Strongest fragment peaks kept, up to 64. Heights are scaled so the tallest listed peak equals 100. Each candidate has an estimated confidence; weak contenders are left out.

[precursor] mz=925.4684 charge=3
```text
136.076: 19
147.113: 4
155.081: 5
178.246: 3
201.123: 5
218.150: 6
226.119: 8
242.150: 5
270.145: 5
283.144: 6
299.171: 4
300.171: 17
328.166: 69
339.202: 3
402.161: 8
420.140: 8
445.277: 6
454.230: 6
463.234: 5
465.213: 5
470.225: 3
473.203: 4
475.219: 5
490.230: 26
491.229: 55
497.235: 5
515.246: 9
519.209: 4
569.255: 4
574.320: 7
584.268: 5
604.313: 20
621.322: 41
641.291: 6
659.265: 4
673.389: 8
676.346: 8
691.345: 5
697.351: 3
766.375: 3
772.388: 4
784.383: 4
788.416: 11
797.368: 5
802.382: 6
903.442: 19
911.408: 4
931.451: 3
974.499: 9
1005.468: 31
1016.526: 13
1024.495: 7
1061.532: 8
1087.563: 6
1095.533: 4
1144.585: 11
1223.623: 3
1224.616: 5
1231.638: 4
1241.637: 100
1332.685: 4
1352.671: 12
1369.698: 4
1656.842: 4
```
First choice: [+27.9949]-WLYLSENALSSLQPGALDDVENLAK
Probability: 90%
Monoisotopic mass: 2773.3810 Da
Bond coverage: 18 of 24
Protein: Chondroadherin (CHAD, O15335)
Neutral mass: 2773.383 Da
Stretches of unproven order: W1-L2, E6-A8, S10-L12, N22-L23
Fragment annotation: 147.113 is y1 +K, 218.150 is y2 +A, 445.277 is y4 +NL, 574.320 is y5 +E, 673.389 is y6 +V, 788.416 is y7 +D, 903.442 is y8 +D, 1016.526 is y9 +L, 1087.563 is y10 +A, 1144.585 is y11 +G, 1241.637 is y12 +P, 621.322 is y12^2, 1369.698 is y13 +Q, 1656.842 is y16 +SSL, 328.166 is b2 +[+27.9949]-WL, 491.229 is b3 +Y, 604.313 is b4 +L, 691.345 is b5 +S, 1005.468 is b8 +ENA, 201.123 is y2-NH3, 1223.623 is y12-H2O, 1224.616 is y12-NH3, 1352.671 is y13-NH3, 676.346 is y13-H2O^2, 802.382 is b6-H2O, 300.171 is a2, 463.234 is a3, 155.081 is internal PG, 226.119 is internal QP, 242.150 is internal LQ, 299.171 is internal NAL, 339.202 is internal LQP, 402.161 is internal SENA, 454.230 is internal PGALD, 569.255 is internal PGALDD, 136.076 is imm. Y

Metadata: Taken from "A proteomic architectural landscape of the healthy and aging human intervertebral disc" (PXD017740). Source organism: Homo sapiens. Sample details: material: intervertebral disc; extract: 4M guanidine hydrochloride extract, tryptic peptides; fraction: high pH reversed-phase fraction 2. Digestion was done with trypsin. Recorded with HCD fragmentation (instrument: Orbitrap Fusion Lumos).